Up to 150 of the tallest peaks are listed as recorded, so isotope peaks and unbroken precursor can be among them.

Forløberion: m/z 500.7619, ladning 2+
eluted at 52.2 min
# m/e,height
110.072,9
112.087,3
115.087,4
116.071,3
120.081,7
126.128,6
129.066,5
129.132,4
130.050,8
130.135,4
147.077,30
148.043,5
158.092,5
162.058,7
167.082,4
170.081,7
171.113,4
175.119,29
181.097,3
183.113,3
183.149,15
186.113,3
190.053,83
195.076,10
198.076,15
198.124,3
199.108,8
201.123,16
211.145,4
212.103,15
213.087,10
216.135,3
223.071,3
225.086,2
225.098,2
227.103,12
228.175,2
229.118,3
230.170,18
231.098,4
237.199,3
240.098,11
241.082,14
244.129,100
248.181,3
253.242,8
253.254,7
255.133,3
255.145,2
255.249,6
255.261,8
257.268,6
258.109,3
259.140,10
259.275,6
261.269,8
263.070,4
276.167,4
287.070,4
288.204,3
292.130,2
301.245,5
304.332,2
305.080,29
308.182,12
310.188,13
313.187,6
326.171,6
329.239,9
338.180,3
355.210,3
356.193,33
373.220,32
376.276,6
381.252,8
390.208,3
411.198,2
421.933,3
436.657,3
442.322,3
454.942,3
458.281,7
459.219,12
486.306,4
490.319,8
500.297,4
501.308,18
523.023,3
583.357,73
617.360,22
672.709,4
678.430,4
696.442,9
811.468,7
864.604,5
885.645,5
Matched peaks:
mz,ion
175.119,y1
276.167,y2
373.220,y3
486.306,y4
583.357,y5
696.442,y6
811.468,y7
190.053,b1
305.080,b2
158.092,y1-NH3
259.140,y2-NH3
355.210,y3-H2O
356.193,y3-NH3
678.430,y6-H2O
241.082,b2-CH4SO
287.070,b2-H2O
162.058,a1
326.171,DIP internal
112.087,imm(R-NH3)
126.128,reporter ion
129.132,reporter ion
130.135,reporter ion
Peptide matches:
- [Acetyl]-M[Oxidation]DIPIPTR (prob. 99%)
Modified residues: acetylation on the N-terminus and oxidation on M1 | Chemical formula: C43H73N11O14S | Precursor error: +3.3 ppm | Backbone bonds with an ion: 7 of 7 | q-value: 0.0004 | Measured neutral mass: 999.509 Da | Residues the ladder does not order: none

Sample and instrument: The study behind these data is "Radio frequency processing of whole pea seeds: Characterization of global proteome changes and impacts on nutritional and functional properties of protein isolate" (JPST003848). The sample under study is from Lathyrus oleraceus subsp. oleraceus. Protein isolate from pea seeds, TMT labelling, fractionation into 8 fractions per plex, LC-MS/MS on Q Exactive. Recorded for this sample: material: seed protein isolate. The enzyme used for digestion was trypsin. Acquisition instrument: Q Exactive.